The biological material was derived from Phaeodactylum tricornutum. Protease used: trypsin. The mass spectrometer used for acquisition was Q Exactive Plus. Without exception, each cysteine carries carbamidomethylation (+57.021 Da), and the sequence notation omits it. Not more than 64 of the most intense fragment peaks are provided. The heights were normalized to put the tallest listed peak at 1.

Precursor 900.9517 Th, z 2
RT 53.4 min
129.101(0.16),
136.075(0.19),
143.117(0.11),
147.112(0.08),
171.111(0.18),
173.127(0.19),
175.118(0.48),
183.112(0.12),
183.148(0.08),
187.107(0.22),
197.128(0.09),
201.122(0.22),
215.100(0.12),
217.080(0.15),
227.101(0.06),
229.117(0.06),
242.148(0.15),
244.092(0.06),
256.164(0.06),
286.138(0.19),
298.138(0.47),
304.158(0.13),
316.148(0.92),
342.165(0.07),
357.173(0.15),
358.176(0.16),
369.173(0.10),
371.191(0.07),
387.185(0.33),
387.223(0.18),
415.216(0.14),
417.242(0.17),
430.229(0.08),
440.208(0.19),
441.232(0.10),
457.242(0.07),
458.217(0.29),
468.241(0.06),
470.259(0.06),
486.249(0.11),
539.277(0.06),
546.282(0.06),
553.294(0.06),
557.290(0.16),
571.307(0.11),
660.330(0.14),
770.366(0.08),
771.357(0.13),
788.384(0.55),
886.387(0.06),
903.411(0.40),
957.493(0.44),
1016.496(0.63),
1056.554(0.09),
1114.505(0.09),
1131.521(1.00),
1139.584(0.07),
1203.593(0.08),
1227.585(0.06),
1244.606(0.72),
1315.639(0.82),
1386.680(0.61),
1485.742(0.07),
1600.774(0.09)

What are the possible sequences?
VTDVAALDLDQNELER
P(correct): 0.99

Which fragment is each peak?
175.118,y1
304.158,y2
417.242,y3
546.282,y4
660.330,y5
788.384,y6
903.411,y7
1016.496,y8
1131.521,y9
1244.606,y10
1315.639,y11
1386.680,y12
1485.742,y13
1600.774,y14
201.122,b2
316.148,b3
415.216,b4
486.249,b5
557.290,b6
770.366,y6-H2O
771.357,y6-NH3
886.387,y7-NH3
1114.505,y9-NH3
1227.585,y10-NH3
183.112,b2-H2O
298.138,b3-H2O
468.241,b5-H2O
539.277,b6-H2O
173.127,a2
387.223,a4
143.117,int VA-CO
171.111,int VA
187.107,int DV-CO
215.100,int DV
217.080,int TD
229.117,int LD
242.148,int VAA
244.092,int DQ
256.164,int AAL
286.138,int DVA
357.173,int LDQ
371.191,int AALD
387.185,int TDVA

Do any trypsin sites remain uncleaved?
There are none.

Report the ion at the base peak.
m/z 1131.521 is due to y9, that is, the last 9 residues (DLDQNELER), charge 1+.

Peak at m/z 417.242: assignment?
Ion y3 is the peak at m/z 417.242: the last 3 residues (LER), charge 1+.

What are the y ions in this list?
y1, y2, y3, y4, y5, y6, y7, y8, y9, y10, y11, y12, y13 and y14.